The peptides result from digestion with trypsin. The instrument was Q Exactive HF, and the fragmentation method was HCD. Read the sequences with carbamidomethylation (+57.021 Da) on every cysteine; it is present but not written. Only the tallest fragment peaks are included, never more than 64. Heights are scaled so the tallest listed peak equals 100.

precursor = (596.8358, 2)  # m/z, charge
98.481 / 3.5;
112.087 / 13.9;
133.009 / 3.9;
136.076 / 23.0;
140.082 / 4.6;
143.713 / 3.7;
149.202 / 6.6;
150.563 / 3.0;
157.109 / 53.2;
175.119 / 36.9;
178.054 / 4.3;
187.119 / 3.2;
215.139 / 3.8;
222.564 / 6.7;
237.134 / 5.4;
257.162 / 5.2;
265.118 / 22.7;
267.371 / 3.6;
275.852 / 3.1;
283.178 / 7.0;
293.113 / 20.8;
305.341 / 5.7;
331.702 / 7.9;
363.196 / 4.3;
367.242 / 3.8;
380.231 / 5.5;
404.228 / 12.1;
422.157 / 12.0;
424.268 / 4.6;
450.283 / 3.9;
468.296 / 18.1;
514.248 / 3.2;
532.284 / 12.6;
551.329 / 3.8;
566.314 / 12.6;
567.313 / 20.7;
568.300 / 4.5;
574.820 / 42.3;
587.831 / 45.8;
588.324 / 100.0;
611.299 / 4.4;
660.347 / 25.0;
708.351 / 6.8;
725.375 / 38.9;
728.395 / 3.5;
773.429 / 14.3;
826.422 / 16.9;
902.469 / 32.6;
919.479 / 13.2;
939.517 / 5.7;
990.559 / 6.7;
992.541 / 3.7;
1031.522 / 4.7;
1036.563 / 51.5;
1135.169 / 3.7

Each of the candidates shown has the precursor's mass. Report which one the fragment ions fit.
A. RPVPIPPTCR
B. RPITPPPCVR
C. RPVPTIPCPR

Candidate B. Totals of matched b and y ions: 4 for A, 12 for B and 5 for C.

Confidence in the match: 0.99
Fragment assignments: {"112.087": "immonium R-NH3", "157.109": "y1-H2O+", "175.119": "y1+", "215.139": "int IT", "237.134": "b2-NH3+", "257.162": "y2-NH3+", "283.178": "b5++", "331.702": "b6++", "363.196": "y6++", "367.242": "b3+", "380.231": "b7++", "450.283": "b4-H2O+", "468.296": "b4+", "514.248": "y4-NH3+", "587.831": "prec-H2O++", "588.324": "prec-NH3++", "611.299": "y5-NH3+", "708.351": "y6-NH3+", "725.375": "y6+", "826.422": "y7+", "902.469": "b8-NH3+", "919.479": "b8+", "939.517": "y8+", "1036.563": "y9+"}
Likely interfering peptide: YEELQQTAGR (2+), giving b2+ 293.113, y4+ 404.228, b3+ 422.157, y5+ 532.284, y6+ 660.347, y7+ 773.429